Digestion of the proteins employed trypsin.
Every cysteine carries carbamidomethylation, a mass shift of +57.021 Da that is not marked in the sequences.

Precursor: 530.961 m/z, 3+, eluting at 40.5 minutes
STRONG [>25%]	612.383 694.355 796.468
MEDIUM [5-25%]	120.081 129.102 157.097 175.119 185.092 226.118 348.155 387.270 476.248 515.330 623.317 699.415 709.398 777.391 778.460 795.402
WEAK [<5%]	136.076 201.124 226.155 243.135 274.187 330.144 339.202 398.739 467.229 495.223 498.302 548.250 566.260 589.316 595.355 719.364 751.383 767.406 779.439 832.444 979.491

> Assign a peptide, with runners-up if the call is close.
KPSYFATPSPQLVR [confident]

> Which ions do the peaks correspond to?
F immonium 120.08, Y immonium 136.08, b3++ 157.10, y1 175.12, internal PS 185.09, internal PQ 226.12, b2 226.16, y2 274.19, internal PSY-H2O 330.14, internal PQL 339.20, internal PSY 348.16, y3 387.27, y7++ 398.74, b4 476.25, internal PSYF 495.22, y4-NH3 498.30, y4 515.33, internal PSYFA 566.26, y5-NH3 595.36, y5 612.38, b5 623.32, b6 694.36, y6 699.42, a7 767.41, b7-H2O 777.39, y7-H2O 778.46, y7-NH3 779.44, b7 795.40, y7 796.47, b9 979.49

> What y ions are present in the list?
y1, y2, y3, y4, y5, y6 and y7.

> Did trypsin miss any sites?
None were missed.

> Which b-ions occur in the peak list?
b2, b3, b4, b5, b6, b7 and b9.

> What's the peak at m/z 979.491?
For m/z 979.491, the assignment is b9: the first 9 residues (KPSYFATPS), charge 1+.